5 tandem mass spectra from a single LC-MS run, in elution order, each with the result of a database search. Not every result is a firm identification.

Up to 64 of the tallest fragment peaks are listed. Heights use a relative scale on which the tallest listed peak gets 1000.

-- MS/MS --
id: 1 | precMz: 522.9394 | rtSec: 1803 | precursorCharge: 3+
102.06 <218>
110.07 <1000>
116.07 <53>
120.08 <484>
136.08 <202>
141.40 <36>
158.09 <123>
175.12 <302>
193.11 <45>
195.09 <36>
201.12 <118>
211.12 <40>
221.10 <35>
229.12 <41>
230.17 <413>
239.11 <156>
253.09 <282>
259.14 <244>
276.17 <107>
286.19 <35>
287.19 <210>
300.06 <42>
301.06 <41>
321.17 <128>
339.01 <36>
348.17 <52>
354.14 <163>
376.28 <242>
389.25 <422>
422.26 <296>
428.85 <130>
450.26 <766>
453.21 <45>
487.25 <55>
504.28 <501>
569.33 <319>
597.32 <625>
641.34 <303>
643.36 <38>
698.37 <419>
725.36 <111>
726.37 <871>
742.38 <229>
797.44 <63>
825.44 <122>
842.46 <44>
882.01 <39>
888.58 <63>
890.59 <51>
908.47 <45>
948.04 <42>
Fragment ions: none
ID: no confident match
Measured neutral mass: 1565.796 Da

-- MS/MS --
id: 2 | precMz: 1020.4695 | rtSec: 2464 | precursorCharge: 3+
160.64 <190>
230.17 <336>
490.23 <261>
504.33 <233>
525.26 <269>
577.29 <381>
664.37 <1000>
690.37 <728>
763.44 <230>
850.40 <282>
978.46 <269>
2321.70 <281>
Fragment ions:
y2: 504.33
y3: 664.37
y4: 763.44
b3: 577.29
b4: 690.37
b5: 850.40
b7: 978.46
cleaved tag: 230.17
ID: [TMT6plex]-DTMIC[Carbamidomethyl]AGAAGASSC[Carbamidomethyl]MGDSGGPLVC[Carbamidomethyl]QK[TMT6plex] (probable)
Modifications: a TMT 6/10/11-plex tag on the N-terminus, carbamidomethylation on C5, carbamidomethylation on C14, carbamidomethylation on C24 and a TMT 6/10/11-plex tag on K26
Elemental formula: C117[13C]8H209N33[15N]2O43S5
Calculated monoisotopic mass: 3058.4056 Da
Precursor mass error: -6.2 ppm
Matched intensity: 78%
Measured neutral mass: 3058.387 Da

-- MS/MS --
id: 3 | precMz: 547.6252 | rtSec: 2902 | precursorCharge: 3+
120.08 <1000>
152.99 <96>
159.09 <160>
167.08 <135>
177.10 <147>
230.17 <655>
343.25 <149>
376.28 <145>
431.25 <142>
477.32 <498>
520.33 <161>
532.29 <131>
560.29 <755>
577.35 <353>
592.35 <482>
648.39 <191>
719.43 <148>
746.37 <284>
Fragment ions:
y1: 376.28
y2: 477.32
y3: 592.35
b2: 431.25
b3: 560.29
b4: 746.37
a3: 532.29
F immonium: 120.08
W immonium: 159.09
cleaved tag: 230.17
ID: [TMT6plex]-NSEWVGFDTK[TMT6plex] (confident)
Modifications: a TMT 6/10/11-plex tag on the N-terminus and a TMT 6/10/11-plex tag on K10
Elemental formula: C69[13C]8H115N15[15N]2O22
Calculated monoisotopic mass: 1639.8612 Da
Precursor mass error: -4.5 ppm
Matched intensity: 75%
Measured neutral mass: 1639.854 Da

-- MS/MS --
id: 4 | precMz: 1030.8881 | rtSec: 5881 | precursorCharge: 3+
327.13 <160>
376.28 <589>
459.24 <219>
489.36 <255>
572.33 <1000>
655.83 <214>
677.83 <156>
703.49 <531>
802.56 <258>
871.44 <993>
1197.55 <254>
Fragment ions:
y1: 376.28
y2: 489.36
y4: 703.49
y5: 802.56
b3: 459.24
b4: 572.33
b7: 871.44
b10: 1197.55
int PDN: 327.13
ID: [TMT6plex]-DGGIPSDPDNIYLTTGASDGIVTILK[TMT6plex] (probable)
Modifications: a TMT 6/10/11-plex tag on the N-terminus and a TMT 6/10/11-plex tag on K26
Elemental formula: C131[13C]8H226N30[15N]2O46
Calculated monoisotopic mass: 3089.6538 Da
Precursor mass error: -3.7 ppm
Matched intensity: 92%
Measured neutral mass: 3089.642 Da

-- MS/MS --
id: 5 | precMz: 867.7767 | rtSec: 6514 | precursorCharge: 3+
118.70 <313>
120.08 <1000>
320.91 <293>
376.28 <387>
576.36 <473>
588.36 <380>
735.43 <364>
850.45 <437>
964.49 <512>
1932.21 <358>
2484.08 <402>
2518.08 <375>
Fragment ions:
y1: 376.28
y3: 576.36
b4: 588.36
b5: 735.43
b6: 850.45
b7: 964.49
F immonium: 120.08
ID: [TMT6plex]-SGTIFDNFLITDDVEEAEK[TMT6plex] (probable)
Modifications: a TMT 6/10/11-plex tag on the N-terminus and a TMT 6/10/11-plex tag on K19
Elemental formula: C110[13C]8H183N23[15N]2O40
Calculated monoisotopic mass: 2600.3263 Da
Precursor mass error: -6.9 ppm
Matched intensity: 67%
Measured neutral mass: 2600.308 Da

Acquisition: Source species: Danio rerio. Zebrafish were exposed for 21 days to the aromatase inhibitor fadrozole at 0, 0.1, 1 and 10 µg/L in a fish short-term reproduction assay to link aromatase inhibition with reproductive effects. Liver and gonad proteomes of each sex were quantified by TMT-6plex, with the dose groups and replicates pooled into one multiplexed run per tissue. Experimental condition: material: liver; time: 21 days exposure. The peptides result from digestion with trypsin. Analysis was carried out on Q Exactive.